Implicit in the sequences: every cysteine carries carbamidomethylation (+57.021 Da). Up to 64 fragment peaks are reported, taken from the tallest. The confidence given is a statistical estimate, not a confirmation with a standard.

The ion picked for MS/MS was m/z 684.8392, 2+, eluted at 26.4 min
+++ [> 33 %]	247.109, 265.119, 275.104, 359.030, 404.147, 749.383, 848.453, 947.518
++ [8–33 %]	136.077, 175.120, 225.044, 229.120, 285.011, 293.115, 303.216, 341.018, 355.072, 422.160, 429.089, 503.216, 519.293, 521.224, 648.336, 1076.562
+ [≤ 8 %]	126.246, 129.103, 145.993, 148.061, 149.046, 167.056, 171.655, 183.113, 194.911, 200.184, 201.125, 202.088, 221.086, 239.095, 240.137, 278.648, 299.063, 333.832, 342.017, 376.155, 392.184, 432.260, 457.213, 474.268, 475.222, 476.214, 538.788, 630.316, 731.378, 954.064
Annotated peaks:
  749.383 y6
  848.453 y7
  275.104 b2-H2O
  265.119 a2
  404.147 b3-H2O
  947.518 y8
  303.216 y2
  519.293 y4
  293.115 b2
  175.120 y1
  648.336 y5
  422.160 b3
  1076.562 y9
  136.077 imm(Y)
  503.216 b4-H2O
  229.120 EV internal
  521.224 b4
  474.268 y8^2
  538.788 y9^2
  630.316 y5-H2O
  183.113 VT-H2O internal
  731.378 y6-H2O
  201.125 VT internal
  432.260 y3
  392.184 YEV internal
Shortlist:
1. EYEVVTESEKR (confident)
PTMs: none | Formula: C58H93N15O23 | Precursor mass error: +5.1 ppm | Cleavages seen: 9 of 10 | Source protein: Synapse-associated protein 1 (SYAP1, Q96A49) | Taxon: Homo sapiens | Precursor neutral mass: 1367.664 Da

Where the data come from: The sample was taken from Homo sapiens. Fragmentation technique: HCD.